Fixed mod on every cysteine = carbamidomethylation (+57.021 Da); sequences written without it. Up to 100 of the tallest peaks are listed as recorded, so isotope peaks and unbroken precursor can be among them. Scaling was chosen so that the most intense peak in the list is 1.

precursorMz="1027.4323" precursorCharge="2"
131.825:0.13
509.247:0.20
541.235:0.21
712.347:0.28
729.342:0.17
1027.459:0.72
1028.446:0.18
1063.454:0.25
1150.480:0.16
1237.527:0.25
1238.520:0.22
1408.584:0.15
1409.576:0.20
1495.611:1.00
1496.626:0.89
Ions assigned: 509.247: y5 | 729.342: y7 | 1063.454: y11 | 1150.480: y12 | 1237.527: y13 | 1408.584: y15 | 1495.611: y16 | 541.235: b8-H2O | 1238.520: y13 M+1 | 1409.576: y15 M+1 | 1496.626: y16 M+1
Match: GSGGGSGVSGNSSGGGYGYGGGYR (confidence 90%)
Modified residues: none
Chemical formula: C83H120N28O34
Theoretical neutral mass: 2052.8522 Da
Explained intensity: 74%
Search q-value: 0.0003
Protein match: RRM domain-containing protein (SHCRBa_041_N14_R_160, A0A059Q1X3)
Precursor neutral mass: 2052.850 Da

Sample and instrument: Digestion: trypsin. For these measurements the instrument was Q Exactive.